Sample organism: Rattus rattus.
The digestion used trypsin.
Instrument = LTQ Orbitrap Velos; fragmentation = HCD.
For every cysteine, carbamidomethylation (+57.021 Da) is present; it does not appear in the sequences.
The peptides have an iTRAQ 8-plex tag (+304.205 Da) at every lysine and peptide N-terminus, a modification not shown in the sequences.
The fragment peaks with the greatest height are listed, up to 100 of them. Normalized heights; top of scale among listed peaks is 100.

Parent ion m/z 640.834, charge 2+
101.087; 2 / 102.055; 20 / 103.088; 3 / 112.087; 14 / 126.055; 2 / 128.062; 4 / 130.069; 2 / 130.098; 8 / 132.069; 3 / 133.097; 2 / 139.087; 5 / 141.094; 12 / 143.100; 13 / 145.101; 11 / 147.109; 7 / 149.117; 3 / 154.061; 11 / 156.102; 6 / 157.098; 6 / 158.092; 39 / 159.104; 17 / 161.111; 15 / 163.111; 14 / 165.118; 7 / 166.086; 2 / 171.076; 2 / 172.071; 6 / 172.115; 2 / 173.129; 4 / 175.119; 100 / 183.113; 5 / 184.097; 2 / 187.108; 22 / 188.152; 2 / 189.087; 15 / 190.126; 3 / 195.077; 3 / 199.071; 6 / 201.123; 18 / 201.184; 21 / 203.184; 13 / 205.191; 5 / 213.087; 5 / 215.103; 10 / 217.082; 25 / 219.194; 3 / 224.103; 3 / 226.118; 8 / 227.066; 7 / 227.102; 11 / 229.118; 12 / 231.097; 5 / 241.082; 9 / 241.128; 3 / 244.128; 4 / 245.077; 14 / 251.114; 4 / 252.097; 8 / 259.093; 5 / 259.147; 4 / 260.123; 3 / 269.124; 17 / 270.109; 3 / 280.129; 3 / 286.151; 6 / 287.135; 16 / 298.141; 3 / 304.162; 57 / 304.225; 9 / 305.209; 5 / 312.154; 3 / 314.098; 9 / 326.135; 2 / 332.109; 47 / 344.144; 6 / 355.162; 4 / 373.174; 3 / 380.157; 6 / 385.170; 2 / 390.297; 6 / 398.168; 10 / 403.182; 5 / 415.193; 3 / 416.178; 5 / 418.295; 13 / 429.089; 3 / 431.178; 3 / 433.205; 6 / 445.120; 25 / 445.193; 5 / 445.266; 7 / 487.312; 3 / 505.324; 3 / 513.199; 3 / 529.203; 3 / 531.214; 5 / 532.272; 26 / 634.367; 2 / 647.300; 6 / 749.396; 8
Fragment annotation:
| m/z | ion |
|---|---|
| 175.119 | y1 +R |
| 304.162 | y2 +E |
| 433.205 | y3 +E |
| 532.272 | y4 +V |
| 647.300 | y5 +D |
| 418.295 | b1 +I |
| 505.324 | b2 +S |
| 634.367 | b3 +E |
| 749.396 | b4 +D |
| 158.092 | y1-NH3 |
| 286.151 | y2-H2O |
| 287.135 | y2-NH3 |
| 415.193 | y3-H2O |
| 416.178 | y3-NH3 |
| 380.157 | y6-NH3²⁺ |
| 390.297 | a1 |
| 314.098 | SED-H2O internal |
| 326.135 | EDV-H2O internal |
| 332.109 | SED internal |
| 344.144 | EDV internal |
| 431.178 | SEDV internal |
| 102.055 | imm. E |
| 112.087 | imm. R-NH3 |
| 305.209 | cleaved tag |
Suggested sequence: ISEDVEER, secure, 99%
Calculated mass: 1279.6563 Da
Cleavages seen: 7 of 7
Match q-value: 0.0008
Observed mass: 1279.653 Da